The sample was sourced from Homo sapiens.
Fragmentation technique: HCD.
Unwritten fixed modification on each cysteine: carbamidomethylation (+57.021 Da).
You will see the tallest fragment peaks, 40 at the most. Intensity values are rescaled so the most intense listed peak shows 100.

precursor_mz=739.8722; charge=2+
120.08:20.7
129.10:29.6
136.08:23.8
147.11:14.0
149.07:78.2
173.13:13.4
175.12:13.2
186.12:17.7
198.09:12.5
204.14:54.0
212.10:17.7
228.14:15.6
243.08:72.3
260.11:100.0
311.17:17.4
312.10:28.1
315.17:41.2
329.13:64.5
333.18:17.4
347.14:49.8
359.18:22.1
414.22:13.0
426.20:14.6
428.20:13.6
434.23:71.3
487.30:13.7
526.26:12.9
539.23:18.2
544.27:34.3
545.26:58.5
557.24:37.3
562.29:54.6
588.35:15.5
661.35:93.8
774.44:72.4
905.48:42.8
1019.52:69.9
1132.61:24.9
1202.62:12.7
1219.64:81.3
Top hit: MQSLNMLVQTEGK 99%
Mods: none
Precursor error: +2.0 ppm
Matched intensity: 78%
Cleavages seen: 11 of 12
Protein match: Probable bifunctional dTTP/UTP pyrophosphatase/methyltransferase protein (ASMTL, O95671)
Position in protein: 571-583
Taxon: Homo sapiens
Stretches of unproven order: M1-Q2
Fragment annotation: y1 (147.11) | y2 (204.14) | y3 (333.18) | y4 (434.23) | y5 (562.29) | y6 (661.35) | y7 (774.44) | y8 (905.48) | y9 (1019.52) | y10 (1132.61) | y11 (1219.64) | b2 (260.11) | b3 (347.14) | y1-H2O (129.10) | y2-H2O (186.12) | y3-H2O (315.17) | y5-H2O (544.27) | y5-NH3 (545.26) | y11-NH3 (1202.62) | b2-NH3 (243.08) | b3-H2O (329.13) | b5-NH3 (557.24) | internal-LN (228.14) | internal-LNM (359.18)